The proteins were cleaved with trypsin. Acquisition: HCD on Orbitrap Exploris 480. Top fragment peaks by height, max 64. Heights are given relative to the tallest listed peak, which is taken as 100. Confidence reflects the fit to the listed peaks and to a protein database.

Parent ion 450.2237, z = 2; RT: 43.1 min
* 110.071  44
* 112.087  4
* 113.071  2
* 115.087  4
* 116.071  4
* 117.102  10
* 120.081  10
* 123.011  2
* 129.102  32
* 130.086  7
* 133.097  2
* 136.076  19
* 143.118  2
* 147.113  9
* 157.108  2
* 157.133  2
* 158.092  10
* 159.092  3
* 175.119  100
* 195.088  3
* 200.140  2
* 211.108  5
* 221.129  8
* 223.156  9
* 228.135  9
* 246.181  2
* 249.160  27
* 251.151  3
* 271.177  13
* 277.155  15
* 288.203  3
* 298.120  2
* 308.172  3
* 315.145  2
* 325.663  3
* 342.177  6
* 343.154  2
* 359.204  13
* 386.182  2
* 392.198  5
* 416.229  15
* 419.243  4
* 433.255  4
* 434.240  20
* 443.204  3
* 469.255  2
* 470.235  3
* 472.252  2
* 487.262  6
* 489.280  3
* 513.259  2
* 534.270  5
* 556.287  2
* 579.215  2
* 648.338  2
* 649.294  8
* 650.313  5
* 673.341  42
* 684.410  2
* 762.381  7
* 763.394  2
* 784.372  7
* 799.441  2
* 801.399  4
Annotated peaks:
y1: 175.12
immonium H: 110.07
y1-NH3: 158.09
a2: 223.16
y5: 649.29
y6: 762.38
y4: 534.27
immonium R-NH3: 112.09
y3: 419.24
b2: 251.15
y1-H2O: 157.11
Best candidate: HIDDIMR
Estimated confidence: probable, 95%
Molecular formula: C37H62N12O12S | Calculated mass: 898.4331 Da | Error: -0.3 ppm | Cleavages seen: 5 of 6 | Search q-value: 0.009 | Order not shown by the fragments: I5-M6